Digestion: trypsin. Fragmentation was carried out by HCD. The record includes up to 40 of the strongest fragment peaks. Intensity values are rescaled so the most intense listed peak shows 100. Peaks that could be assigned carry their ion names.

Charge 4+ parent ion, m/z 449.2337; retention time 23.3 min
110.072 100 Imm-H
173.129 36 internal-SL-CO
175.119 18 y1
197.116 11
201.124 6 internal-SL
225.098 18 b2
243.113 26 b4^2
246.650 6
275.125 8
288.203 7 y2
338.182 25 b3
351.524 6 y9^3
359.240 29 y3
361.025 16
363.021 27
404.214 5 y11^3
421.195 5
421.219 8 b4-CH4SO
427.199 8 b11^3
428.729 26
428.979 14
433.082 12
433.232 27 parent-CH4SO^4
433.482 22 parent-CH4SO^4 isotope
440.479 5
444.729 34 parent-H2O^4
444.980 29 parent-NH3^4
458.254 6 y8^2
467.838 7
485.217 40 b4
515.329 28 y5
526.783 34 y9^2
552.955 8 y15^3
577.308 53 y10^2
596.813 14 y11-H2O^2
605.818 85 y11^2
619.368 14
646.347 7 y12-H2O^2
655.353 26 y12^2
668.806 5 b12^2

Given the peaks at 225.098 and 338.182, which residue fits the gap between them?
Between the peaks lies a gap of 113.084, matching leucine or isoleucine (L/I), for which the residue mass is 113.084.

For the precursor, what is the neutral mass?
The expression (m/z − 1.00728) × 4 evaluates to 1792.906 Da.

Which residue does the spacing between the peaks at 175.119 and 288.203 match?
The gap amounts to 113.084; the matching residue is leucine or isoleucine (L/I) at residue mass 113.084.

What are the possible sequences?
HSLM[+15.9949]VGTHREDGVALR
Certainty: firm, 99%

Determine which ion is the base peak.
m/z 110.072, ion Imm-H, the immonium ion of histidine.

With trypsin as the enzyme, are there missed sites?
The missed-cleavage count is 1, with no cut after R9.